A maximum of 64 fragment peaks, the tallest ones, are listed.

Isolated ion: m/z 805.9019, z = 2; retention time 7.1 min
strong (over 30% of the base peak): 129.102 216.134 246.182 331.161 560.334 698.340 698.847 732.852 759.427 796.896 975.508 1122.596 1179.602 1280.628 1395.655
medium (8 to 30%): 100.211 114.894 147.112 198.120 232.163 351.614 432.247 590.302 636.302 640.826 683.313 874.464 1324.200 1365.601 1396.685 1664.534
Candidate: SKDTGFTDQAKGEVK (confidence 0.99)
Modifications: none | Formula: C68H111N19O26 | Precursor error: -3.4 ppm | Share of listed intensity explained: 87% | Cleavages seen: 11 of 14 | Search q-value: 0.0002 | Protein match: CsbD family protein (CPZ25_002860, A0A4P9C4G3) | Location: 2-16 | Taxon: Eubacterium maltosivorans | Residues the ladder does not order: S1-K2, Q9-A10, G12-E13
Ion assignments:
1179.602,y11
129.102,y1-18
975.508,y9
796.896,p-18(2+)
1280.628,y12
698.847,y13(2+) iso1
216.134,b2
1395.655,y13
759.427,y7
331.161,b3
246.182,y2
1122.596,y10
698.340,y13(2+)
560.334,y5
732.852,b14(2+)
640.826,y12(2+)
636.302,b6
874.464,y8
590.302,y11(2+)
147.112,y1
1365.601,b13
432.247,y4
683.313,b13(2+)
198.120,b2-18

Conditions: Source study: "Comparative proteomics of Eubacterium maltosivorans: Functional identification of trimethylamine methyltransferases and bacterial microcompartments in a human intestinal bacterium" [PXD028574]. Source species: Eubacterium maltosivorans. Eubacterium maltosivorans, a human gut bacterium, was grown on different quaternary amines (carnitine, choline, betaine) and a further condition to identify proteins such as trimethylamine methyltransferases and bacterial microcompartment proteins involved in their degradation. Each condition was done in two biological replicates and analysed by shotgun proteomics. The sample: material: cells; medium: basal medium with 2.5 g/L peptone and 2.5 g/L yeast extract; time: late exponential phase. Protease used: trypsin. The peptide ions were fragmented by HCD; the mass spectrometer was Orbitrap Exploris 480.